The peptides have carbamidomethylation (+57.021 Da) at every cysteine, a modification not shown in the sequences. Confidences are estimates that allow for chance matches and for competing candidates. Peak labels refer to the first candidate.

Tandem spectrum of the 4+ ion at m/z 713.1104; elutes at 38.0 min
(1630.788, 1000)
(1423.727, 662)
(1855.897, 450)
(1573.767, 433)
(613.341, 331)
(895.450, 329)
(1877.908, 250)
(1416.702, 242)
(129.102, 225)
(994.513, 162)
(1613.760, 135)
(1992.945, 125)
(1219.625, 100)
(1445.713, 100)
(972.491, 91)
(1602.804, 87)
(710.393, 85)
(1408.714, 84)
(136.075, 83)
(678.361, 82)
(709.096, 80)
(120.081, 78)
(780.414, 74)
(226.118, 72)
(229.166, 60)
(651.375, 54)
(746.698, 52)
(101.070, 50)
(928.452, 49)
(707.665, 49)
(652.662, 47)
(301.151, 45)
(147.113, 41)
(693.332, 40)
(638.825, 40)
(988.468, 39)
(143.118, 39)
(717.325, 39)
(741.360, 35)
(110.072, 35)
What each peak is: 147.11 = y1, 651.38 = y5, 780.41 = y6, 895.45 = y7, 994.51 = y8, 1219.63 = y10, 638.83 = y11(2+), 1877.91 = y16, 1992.95 = y17, 613.34 = b6, 710.39 = b7, 972.49 = b9, 1445.71 = b13, 1573.77 = b14, 1630.79 = b15, 1855.90 = b17, 928.45 = b17(2+), 129.10 = y1-18, 988.47 = y17-17(2+), 1613.76 = b15-17, 226.12 = PQ internal, 101.07 = Imm-Q, 120.08 = Imm-F
Best candidate: SRVVGNPFDSRTEQGPQVDETQFKK
Confidence in the match: firm
Modified residues: none | Mass error: +0.7 ppm | Intensity explained: 71% | Protein match: Aldehyde dehydrogenase, mitochondrial (Aldh2, P47738) | Protein's organism: Mus musculus

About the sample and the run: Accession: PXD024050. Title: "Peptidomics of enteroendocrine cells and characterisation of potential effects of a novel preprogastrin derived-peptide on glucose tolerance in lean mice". Sample: Mus musculus. Peptidomics of mouse enteroendocrine cells (FACS-purified NeuroD1/YFP-positive cells), gastrointestinal tissue and primary intestinal culture supernatants to identify novel gut-derived peptides. Designs include regional comparison along the gut, basal versus forskolin/IBMX/glucose-stimulated secretion, and lean versus high fat diet-fed mice. Selected candidate peptides were then tested in vivo for effects on glucose tolerance. Proteolysis was carried out with trypsin. MS used: Q Exactive.